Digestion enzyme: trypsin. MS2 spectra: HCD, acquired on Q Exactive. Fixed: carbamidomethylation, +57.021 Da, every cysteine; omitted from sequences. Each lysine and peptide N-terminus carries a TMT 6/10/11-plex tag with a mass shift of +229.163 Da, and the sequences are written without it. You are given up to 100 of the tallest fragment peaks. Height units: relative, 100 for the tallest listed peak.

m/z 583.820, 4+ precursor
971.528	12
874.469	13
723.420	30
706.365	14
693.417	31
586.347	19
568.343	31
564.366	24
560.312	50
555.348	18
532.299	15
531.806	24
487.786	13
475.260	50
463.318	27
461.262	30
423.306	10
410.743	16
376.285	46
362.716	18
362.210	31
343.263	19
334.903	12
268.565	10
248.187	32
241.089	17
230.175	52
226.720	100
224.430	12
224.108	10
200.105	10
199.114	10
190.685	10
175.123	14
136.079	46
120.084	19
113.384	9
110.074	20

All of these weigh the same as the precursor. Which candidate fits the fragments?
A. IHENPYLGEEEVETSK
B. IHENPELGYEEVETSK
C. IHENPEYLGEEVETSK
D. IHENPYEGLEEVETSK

B - IHENPELGYEEVETSK. b and y ions with a match: 10 for A, 13 for B, 11 for C and 10 for D.

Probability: 99%
Peak labels: Imm-H (110.07) | Imm-Y (136.08) | intact tag (230.18) | b1 (343.26) | b4++ (362.21) | b4++ isotope (362.72) | y1 (376.29) | b5++ (410.74) | y6++ (461.26) | y2 (463.32) | b6++ (475.26) | b7++ (531.81) | b7++ isotope (532.30) | b8++ (560.31) | y3 (564.37) | y4 (693.42) | b10++ (706.37) | b4 (723.42)